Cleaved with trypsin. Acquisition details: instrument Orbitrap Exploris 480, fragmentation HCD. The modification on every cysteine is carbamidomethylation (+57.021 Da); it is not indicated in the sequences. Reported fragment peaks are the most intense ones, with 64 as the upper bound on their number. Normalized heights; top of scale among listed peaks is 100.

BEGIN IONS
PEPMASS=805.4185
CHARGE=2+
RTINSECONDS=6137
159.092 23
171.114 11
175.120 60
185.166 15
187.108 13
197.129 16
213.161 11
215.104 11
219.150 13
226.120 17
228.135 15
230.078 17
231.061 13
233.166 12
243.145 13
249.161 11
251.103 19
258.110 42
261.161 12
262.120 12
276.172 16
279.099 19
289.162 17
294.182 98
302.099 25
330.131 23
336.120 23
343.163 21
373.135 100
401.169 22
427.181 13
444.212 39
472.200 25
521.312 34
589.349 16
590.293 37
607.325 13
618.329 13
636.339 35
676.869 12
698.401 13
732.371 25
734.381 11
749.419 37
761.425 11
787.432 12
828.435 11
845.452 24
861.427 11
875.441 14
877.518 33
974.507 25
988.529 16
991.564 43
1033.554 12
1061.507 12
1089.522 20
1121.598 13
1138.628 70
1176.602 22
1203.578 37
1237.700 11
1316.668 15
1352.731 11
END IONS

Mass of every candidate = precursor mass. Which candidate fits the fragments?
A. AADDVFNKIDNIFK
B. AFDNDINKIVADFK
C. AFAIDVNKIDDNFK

Best fit: A

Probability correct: 99%
What each peak is: 187.108 -> int DV-CO, 215.104 -> int DV, 228.135 -> int NI, 230.078 -> int DN, 231.061 -> int DD, 233.166 -> int IF-CO, 243.145 -> int NK, 258.110 -> b3+, 261.161 -> int IF, 262.120 -> int FN, 276.172 -> y2-H2O+, 294.182 -> y2+, 302.099 -> int ADD, 330.131 -> int DDV, 343.163 -> int IDN, 373.135 -> b4+, 401.169 -> int ADDV, 444.212 -> a5+, 472.200 -> b5+, 521.312 -> y4+, 618.329 -> y5-H2O+, 636.339 -> y5+, 676.869 -> y11++, 732.371 -> b13++, 734.381 -> y12++, 749.419 -> y6+, 861.427 -> b8+, 877.518 -> y7+, 974.507 -> b9+, 991.564 -> y8+, 1089.522 -> b10+, 1121.598 -> y9-NH3+, 1138.628 -> y9+, 1203.578 -> b11+, 1237.700 -> y10+, 1316.668 -> b12+, 1352.731 -> y11+